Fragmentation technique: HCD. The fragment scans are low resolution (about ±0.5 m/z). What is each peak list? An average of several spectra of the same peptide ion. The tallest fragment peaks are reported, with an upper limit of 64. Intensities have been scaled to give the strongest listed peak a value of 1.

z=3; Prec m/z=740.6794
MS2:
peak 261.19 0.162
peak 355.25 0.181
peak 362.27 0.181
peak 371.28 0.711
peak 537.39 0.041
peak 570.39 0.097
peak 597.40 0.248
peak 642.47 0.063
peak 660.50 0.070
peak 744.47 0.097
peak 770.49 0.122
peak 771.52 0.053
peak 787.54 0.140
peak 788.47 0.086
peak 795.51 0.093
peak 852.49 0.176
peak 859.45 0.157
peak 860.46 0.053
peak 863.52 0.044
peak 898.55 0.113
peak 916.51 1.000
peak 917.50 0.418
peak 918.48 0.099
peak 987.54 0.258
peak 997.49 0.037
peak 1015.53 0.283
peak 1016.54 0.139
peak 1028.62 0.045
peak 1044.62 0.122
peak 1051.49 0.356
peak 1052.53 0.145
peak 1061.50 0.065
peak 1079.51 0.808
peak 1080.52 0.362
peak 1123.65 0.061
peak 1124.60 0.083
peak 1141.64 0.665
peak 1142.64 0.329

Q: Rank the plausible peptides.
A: RVDPEM(ox)DGYPQEQSPLTNK (secure, 99%)

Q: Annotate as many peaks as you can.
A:
261.19 → y2
362.27 → y3
371.28 → b3
597.40 → b5
642.47 → y6-17
744.47 → b6
770.49 → y7-17
771.52 → y7-17 13C
787.54 → y7
788.47 → y7 13C
859.45 → b7
860.46 → b7 13C
898.55 → y8-18 or b8-18
916.51 → y8
917.50 → y8 13C
1028.62 → b18-18^2
1044.62 → y9
1061.50 → b9-18
1079.51 → b9
1080.52 → b9 13C
1123.65 → y10-18
1124.60 → y10-17
1141.64 → y10
1142.64 → y10 13C

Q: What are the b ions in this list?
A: b3, b5, b6, b7 and b9.

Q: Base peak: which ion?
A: Identity of m/z 916.51: y8 - the last 8 residues (EQSPLTNK), charge 1+.